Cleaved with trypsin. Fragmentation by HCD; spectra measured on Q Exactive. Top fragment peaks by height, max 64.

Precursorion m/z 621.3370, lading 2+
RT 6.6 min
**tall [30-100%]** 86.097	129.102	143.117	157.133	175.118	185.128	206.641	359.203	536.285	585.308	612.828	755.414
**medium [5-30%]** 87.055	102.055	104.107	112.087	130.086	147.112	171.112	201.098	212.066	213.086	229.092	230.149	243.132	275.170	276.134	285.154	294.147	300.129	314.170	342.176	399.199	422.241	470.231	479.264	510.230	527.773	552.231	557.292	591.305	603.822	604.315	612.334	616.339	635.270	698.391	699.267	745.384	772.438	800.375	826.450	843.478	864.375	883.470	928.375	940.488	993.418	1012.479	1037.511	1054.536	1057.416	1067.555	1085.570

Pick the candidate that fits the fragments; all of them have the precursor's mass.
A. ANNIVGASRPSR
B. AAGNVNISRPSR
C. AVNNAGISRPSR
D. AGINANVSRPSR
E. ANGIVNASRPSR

Answer C: AVNNAGISRPSR. How many b and y ions does each candidate match? 5 for A, 4 for B, 13 for C, 4 for D and 4 for E.

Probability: 99%
Annotation:
  175.118 y1
  359.203 y3
  772.438 y7
  843.478 y8
  422.241 y8(2+)
  479.264 y9(2+)
  536.285 y10(2+)
  171.112 b2
  285.154 b3
  399.199 b4
  470.231 b5
  883.470 b9
  1067.555 b11
  342.176 y3-17
  585.308 y5-17
  698.391 y6-17
  755.414 y7-17
  826.450 y8-17
  940.488 y9-17
  1054.536 y10-17
  527.773 y10-17(2+)
  510.230 b6-17
  143.117 a2
  612.334 prec-18(2+)
  612.828 prec-17(2+)
  201.098 NN-28 internal
  229.092 NN internal
  300.129 NNA internal
  86.097 imm. L/I
  87.055 imm. N
  112.087 imm. R-17
Likely co-fragmented peptide: ALETQM[+15.9949]EEM[+15.9949]K (2+, m/z 621.27): y1 147.112, b2 185.128, y2 294.147, b3 314.170, y4 552.231, y5 699.267, y7 928.375, y8 1057.416